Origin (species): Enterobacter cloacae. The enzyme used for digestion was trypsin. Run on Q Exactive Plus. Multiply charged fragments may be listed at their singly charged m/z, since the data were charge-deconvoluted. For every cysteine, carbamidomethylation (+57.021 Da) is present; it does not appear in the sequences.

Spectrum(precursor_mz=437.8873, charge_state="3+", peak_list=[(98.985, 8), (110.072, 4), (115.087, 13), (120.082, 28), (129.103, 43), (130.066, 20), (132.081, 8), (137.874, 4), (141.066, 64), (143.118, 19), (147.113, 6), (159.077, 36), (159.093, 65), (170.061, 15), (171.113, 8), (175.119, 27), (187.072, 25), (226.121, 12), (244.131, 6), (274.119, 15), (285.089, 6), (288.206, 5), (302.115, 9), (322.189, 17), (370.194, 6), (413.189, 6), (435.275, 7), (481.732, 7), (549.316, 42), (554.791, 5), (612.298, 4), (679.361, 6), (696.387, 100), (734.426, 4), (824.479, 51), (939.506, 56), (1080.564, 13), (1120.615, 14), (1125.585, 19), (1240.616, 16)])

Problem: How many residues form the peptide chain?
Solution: Residues: 10.

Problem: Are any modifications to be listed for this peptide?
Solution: No, none to report.

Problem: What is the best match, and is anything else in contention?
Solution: ADWDKFNLFR, very strong, 99%

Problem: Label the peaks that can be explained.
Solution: 120.082 = imm(F), 159.077 = a2, 159.093 = imm(W), 175.119 = y1, 187.072 = b2, 244.131 = int. DK, 274.119 = int. DW-CO, 302.115 = int. DW, 322.189 = y2, 435.275 = y3, 549.316 = y4, 554.791 = y8-NH3++, 612.298 = y9-NH3++, 679.361 = y5-NH3, 696.387 = y5, 824.479 = y6, 939.506 = y7, 1125.585 = y8, 1240.616 = y9

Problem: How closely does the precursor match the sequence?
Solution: Against the calculated m/z of 437.8875, the error is -0.5 ppm.